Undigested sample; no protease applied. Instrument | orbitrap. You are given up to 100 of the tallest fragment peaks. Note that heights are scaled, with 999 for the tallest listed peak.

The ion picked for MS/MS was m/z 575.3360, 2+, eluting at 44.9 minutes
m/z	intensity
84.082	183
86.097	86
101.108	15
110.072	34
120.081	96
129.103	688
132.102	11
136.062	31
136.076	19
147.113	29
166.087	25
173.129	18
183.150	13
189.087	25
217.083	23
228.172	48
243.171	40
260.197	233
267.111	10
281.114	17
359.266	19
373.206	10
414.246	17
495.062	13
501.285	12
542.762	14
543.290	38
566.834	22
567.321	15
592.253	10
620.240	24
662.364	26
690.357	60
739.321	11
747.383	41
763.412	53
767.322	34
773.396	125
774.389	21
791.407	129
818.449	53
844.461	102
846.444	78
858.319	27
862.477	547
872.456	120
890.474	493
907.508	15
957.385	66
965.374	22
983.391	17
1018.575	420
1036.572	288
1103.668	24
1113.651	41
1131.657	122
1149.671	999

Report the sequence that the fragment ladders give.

For precursor m/z 575.3360 and charge 2+: neutral mass 1148.657 Da.

From the C-terminus, the y series, with water plus one proton (19.018) as its origin:
y1 132.102: +113.084 = L/I
y2 260.197: +128.095 = K
y3 359.266: +99.069 = V
From the final y ion to the whole peptide (MH+): 790.40 = an unread stretch

Starting from a proton (1.007), the b series reads from the N-terminus:
b 414.246: +413.239 = an unread stretch
b 543.290: +129.044 = E
b 690.357: +147.067 = F
b 791.407: +101.050 = T
b 890.474: +99.067 = V
b 1018.575: +128.101 = K
From the final b ion to the whole peptide (MH+ minus water): 113.08 = L/I

From these steps alone: (413.239 Da)EFTVKL. Leu and Ile weigh the same, so both are written L.

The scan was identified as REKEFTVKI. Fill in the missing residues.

REK accounts for the 413.239 gap (calc. 413.239).
Calculated mass 1148.655 Da; observed 1148.657 Da.

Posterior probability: 0.99
Fragment matches: 1149.67 = parent, 862.48 = a7, 890.47 = b7, 1018.58 = b8, 260.20 = y2, 84.08 = Imm-K-NH3, 791.41 = b6, 773.40 = b6-H2O, 120.08 = Imm-F, 86.10 = Imm-L/I, 690.36 = b5, 763.41 = a6, 243.17 = y2-NH3, 543.29 = b4, 662.36 = a5, 359.27 = y3, 414.25 = b3, 101.11 = Imm-K, 132.10 = y1